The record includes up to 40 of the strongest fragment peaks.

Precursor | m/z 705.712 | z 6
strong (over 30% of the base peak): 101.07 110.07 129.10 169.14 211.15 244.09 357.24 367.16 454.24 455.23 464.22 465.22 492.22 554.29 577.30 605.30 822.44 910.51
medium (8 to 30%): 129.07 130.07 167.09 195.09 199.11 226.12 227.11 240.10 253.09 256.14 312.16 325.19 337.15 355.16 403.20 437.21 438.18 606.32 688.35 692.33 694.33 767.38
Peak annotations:
m/z 357.24: y3 +PLK
m/z 910.51: y16^2
m/z 822.44: b7
m/z 226.12: b2-17
m/z 554.29: b5-18
m/z 688.35: b12-18^2
m/z 312.16: internal DVP
m/z 325.19: internal PVQ
m/z 437.21: internal EGHI
m/z 455.23: internal PNKD
m/z 492.22: internal PAEGH
m/z 101.07: imm Q
m/z 110.07: imm H
Top candidate: KNSELIHPWSNSIISVPAEGHIPVQEQSQIPNKDVPLK
Confidence: 60%
Could also be: none in contention
Neutral mass: 4228.228 Da

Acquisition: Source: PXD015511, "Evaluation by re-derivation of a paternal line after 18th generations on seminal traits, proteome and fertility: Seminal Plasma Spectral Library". Origin (species): Oryctolagus cuniculus. Experimental condition: strain: paternal line R; material: seminal plasma; extract: 1D SDS-PAGE gel slices, in-gel trypsin digest. Proteins were proteolysed with trypsin. Instrument used: TripleTOF 5600.